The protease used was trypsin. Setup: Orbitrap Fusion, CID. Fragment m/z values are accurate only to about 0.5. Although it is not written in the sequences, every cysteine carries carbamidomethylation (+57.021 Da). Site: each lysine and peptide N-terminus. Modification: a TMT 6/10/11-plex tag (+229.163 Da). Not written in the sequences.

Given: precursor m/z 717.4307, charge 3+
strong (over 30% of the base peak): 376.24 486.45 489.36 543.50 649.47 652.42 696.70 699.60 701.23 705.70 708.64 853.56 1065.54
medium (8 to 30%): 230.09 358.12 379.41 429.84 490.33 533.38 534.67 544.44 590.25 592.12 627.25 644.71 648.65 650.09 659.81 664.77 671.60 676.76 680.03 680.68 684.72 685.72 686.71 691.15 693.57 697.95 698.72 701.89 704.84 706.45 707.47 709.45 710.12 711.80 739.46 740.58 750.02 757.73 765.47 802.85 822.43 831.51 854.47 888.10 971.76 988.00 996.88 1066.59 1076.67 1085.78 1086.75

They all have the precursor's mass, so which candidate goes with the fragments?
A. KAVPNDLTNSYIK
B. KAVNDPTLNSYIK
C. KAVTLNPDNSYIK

KAVTLNPDNSYIK, listed as C. b and y ion matches: 16 for A, 13 for B and 21 for C.

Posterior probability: 99%
Explained peaks: 376.24 = y(1); 489.36 = y(2); 652.42 = y(3); 739.46 = y(4); 853.56 = y(5); 1065.54 = y(7); 533.38 = y(7)++; 590.25 = y(8)++; 379.41 = b(3)++; 429.84 = b(4)++; 971.76 = b(5); 486.45 = b(5)++; 1085.78 = b(6); 543.50 = b(6)++; 592.12 = b(7)++; 649.47 = b(8)++; 750.02 = b(10)++; 831.51 = b(11)++; 888.10 = b(12)++; 822.43 = b(11)-H2O++; 490.33 = y(2) isotope; 854.47 = y(5) isotope; 1066.59 = y(7) isotope; 1086.75 = b(6) isotope